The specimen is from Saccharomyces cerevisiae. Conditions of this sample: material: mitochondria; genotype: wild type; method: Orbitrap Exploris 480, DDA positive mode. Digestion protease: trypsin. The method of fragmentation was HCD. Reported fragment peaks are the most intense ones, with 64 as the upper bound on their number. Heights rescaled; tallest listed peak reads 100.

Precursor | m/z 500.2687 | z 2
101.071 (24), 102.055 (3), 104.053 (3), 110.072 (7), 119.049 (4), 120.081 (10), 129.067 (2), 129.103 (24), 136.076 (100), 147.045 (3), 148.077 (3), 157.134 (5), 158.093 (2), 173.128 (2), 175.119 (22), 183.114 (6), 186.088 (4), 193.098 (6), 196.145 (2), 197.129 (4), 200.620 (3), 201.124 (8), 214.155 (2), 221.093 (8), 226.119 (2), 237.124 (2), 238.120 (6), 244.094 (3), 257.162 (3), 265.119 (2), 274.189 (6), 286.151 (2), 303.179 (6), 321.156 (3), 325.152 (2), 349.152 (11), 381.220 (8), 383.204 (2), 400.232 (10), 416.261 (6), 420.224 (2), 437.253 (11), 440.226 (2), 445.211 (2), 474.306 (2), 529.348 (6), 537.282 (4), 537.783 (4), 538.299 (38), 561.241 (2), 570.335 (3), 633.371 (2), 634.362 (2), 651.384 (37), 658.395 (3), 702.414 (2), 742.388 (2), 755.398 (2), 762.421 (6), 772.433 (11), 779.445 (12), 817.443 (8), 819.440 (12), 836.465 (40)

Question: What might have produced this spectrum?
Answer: YGQLTYVR, 99%

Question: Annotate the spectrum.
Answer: immonium Q at 101.07, immonium Y at 136.08, y1-NH3+ at 158.09, y1+ at 175.12, int. GQ at 186.09, a2+ at 193.10, b2+ at 221.09, int. TY-CO at 237.12, y2-NH3+ at 257.16, int. TY at 265.12, y2+ at 274.19, a3+ at 321.16, b3+ at 349.15, y6-H2O++ at 381.22, y3-NH3+ at 420.22, y3+ at 437.25, b4-NH3+ at 445.21, y4+ at 538.30, y5-H2O+ at 633.37, y5-NH3+ at 634.36, y5+ at 651.38, y6-NH3+ at 762.42, y6+ at 779.45, y7-NH3+ at 819.44, y7+ at 836.47

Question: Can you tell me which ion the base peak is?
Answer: For m/z 136.076, the assignment is immonium Y: the immonium ion of tyrosine.